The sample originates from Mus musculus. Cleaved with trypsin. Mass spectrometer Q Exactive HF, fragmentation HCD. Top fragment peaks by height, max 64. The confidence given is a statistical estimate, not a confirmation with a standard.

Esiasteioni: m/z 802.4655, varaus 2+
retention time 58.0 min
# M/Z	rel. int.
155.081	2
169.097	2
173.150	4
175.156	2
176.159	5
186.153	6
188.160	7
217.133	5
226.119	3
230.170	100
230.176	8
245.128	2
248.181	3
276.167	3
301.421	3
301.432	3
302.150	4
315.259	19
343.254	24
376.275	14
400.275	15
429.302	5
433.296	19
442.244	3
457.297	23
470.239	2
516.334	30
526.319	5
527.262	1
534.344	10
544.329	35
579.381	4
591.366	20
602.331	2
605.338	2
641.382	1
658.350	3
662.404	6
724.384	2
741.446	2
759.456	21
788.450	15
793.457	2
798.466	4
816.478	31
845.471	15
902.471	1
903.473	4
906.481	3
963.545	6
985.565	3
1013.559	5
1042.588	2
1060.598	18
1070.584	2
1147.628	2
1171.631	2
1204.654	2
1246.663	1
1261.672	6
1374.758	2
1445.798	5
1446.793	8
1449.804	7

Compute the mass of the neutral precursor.
It comes to 1602.916 Da, via (m/z − 1.00728) × 2.

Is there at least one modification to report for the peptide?
Affirmative: a TMT 6/10/11-plex tag on the N-terminus and a TMT 6/10/11-plex tag on K13.

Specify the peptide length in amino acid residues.
Residue count: 13.

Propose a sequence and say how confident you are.
(tmt)-LGGSPFGPAGTGK(tmt)
Confidence: very strong

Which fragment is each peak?
155.081 (internal GP); 169.097 (internal PA); 217.133 (internal PF-CO); 226.119 (internal GPA); 230.170 (tag ion); 245.128 (internal PF); 302.150 (internal PFG); 315.259 (a1); 343.254 (b1); 376.275 (y1); 400.275 (b2); 429.302 (a3); 433.296 (y2); 457.297 (b3); 470.239 (internal PFGPA); 516.334 (y3-H2O); 526.319 (b4-H2O); 527.262 (internal PFGPAG); 534.344 (y3); 544.329 (b4); 591.366 (y4); 641.382 (b5); 662.404 (y5); 741.446 (y6-H2O); 759.456 (y6); 788.450 (b6); 793.457 (precursor-H2O²⁺); 798.466 (y7-H2O); 816.478 (y7); 845.471 (b7); 963.545 (y8); 985.565 (a9); 1013.559 (b9); 1042.588 (y9-H2O); 1060.598 (y9); 1070.584 (b10); 1147.628 (y10); 1171.631 (b11); 1204.654 (y11); 1261.672 (y12)

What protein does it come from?
Cytoplasmic dynein 1 heavy chain 1 (Dync1h1, Q9JHU4), residues 1898 to 1910.

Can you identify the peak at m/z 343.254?
mz=343.254; ion=b1; description=the first residue (L), charge 1+